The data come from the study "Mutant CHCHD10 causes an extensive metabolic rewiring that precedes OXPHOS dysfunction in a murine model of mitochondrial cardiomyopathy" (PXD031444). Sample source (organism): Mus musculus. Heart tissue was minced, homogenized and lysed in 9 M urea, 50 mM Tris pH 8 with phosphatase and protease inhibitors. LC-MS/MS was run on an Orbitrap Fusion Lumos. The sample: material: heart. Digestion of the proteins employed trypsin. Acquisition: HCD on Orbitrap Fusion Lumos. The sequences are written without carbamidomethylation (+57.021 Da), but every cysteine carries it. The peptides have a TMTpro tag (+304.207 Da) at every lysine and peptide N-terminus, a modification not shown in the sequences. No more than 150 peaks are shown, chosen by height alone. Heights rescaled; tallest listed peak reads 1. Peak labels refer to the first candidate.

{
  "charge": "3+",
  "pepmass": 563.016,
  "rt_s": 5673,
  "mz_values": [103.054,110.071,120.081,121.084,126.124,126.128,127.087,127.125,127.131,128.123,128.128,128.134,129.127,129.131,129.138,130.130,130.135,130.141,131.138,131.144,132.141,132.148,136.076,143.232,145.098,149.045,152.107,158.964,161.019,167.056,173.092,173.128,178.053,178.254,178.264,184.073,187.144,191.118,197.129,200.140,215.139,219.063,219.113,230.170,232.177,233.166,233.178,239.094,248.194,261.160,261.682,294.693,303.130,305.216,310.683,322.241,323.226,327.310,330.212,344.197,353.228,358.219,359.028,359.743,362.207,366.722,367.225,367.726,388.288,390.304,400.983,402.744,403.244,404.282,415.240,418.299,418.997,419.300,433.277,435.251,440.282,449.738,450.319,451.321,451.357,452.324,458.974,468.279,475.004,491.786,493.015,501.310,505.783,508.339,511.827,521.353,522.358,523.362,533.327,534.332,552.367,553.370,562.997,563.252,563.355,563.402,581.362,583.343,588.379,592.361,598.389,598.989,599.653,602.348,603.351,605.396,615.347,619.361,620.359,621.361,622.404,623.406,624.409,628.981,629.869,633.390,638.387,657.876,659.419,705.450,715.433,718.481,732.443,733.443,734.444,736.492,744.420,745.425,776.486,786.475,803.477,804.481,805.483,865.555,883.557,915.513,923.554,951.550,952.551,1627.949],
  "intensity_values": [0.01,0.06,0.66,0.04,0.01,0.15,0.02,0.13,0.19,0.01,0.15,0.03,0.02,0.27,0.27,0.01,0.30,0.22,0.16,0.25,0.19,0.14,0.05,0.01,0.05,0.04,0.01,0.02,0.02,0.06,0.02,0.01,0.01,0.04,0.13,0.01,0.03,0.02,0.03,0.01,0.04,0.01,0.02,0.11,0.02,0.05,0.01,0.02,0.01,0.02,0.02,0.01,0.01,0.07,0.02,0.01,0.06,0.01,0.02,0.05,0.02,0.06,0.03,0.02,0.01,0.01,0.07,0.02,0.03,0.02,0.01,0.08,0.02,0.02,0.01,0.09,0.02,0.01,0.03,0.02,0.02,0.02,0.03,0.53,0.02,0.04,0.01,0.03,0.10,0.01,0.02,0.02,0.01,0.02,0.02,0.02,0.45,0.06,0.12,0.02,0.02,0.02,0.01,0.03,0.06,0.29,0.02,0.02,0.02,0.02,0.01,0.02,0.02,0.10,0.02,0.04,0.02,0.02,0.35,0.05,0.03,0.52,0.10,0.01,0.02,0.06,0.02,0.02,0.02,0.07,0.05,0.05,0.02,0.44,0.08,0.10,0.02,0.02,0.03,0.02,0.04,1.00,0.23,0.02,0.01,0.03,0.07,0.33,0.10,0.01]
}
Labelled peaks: 451.321 y1 +K, 522.358 y2 +A, 261.682 y2^2, 623.406 y3 +T, 736.492 y4 +L, 883.557 y5 +F, 418.299 b1 +L, 533.327 b2 +D, 620.359 b3 +S, 733.443 b4 +L, 804.481 b5 +A, 951.550 b6 +F, 605.396 y3-H2O, 718.481 y4-H2O, 359.743 y4-H2O^2, 865.555 y5-H2O, 433.277 y5-H2O^2, 602.348 b3-H2O, 715.433 b4-H2O, 786.475 b5-H2O, 390.304 a1, 592.361 a3, 705.450 a4, 776.486 a5, 923.554 a6, 145.098 int. TA-CO, 173.092 int. TA, 187.144 int. LT-CO, 191.118 int. AF-CO, 197.129 int. LT-H2O, 215.139 int. LT, 219.113 int. AF, 233.166 int. FL-CO, 261.160 int. FL, 344.197 int. FLT-H2O, 362.207 int. FLT, 120.081 imm. F, 305.216 intact tag, 126.124 reporter, 126.128 reporter, 127.125 reporter, 127.131 reporter, 128.123 reporter, 128.128 reporter, 128.134 reporter, 129.127 reporter, 129.131 reporter, 129.138 reporter, 130.130 reporter, 130.135 reporter, 130.141 reporter, 131.138 reporter, 131.144 reporter, 132.141 reporter, 132.148 reporter, 121.084 imm. F M+1, 419.300 b1 M+1, 452.324 y1 M+1, 523.362 y2 M+1, 534.332 b2 M+1, 603.351 b3-H2O M+1, 621.361 b3 M+1, 624.409 y3 M+1, 734.444 b4 M+1, 805.483 b5 M+1, 952.551 b6 M+1
Possible identities:
- LDSLAFLTAK [99%]
Modifications: only the fixed ones; Elemental formula: C66[13C]14H133N13[15N]4O21; Monoisotopic mass: 1686.0213 Da; From protein: Nebulin-related-anchoring protein (Nrap, Q80XB4); Precursor neutral mass: 1686.026 Da; Residues the ladder does not order: none